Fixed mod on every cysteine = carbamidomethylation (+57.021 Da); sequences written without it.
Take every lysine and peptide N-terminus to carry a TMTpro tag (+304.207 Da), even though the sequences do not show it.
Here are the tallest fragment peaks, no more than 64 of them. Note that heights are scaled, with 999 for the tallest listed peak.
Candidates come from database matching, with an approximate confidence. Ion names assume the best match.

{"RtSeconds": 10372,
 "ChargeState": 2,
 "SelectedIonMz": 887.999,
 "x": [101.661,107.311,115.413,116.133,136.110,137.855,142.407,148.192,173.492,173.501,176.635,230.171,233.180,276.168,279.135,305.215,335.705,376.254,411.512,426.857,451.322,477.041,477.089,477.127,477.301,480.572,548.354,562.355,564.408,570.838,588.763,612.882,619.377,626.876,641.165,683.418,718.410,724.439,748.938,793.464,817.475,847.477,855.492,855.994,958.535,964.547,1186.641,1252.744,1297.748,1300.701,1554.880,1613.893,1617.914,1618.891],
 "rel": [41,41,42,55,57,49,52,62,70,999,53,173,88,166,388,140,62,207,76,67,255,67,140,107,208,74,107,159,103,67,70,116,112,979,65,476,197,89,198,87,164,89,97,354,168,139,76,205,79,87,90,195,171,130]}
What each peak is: 451.322 y1 | 564.408 y2 | 724.439 y3 | 958.535 y5 | 1186.641 y7 | 1300.701 y8 | 376.254 b1 | 718.410 b4 | 817.475 b5 | 964.547 b6 | 793.464 y4-H2O | 305.215 whole tag
Peptide: AVNEVFSCIK - fairly high
PTMs: only the fixed ones
Molecular formula: C67[13C]14H133N15[15N]4O22S
Calculated monoisotopic mass: 1773.9944 Da
Bond coverage: 9 of 9
Organism: Mus musculus
Measured neutral mass: 1773.983 Da
Stretches of unproven order: none

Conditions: The sample comes from Mus musculus. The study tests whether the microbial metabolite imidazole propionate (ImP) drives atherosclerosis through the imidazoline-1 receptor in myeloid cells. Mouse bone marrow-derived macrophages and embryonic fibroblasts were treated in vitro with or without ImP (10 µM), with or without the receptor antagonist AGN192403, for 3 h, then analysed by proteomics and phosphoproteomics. Enzyme used for proteolysis: trypsin. Spectra were recorded on Orbitrap Fusion using HCD fragmentation.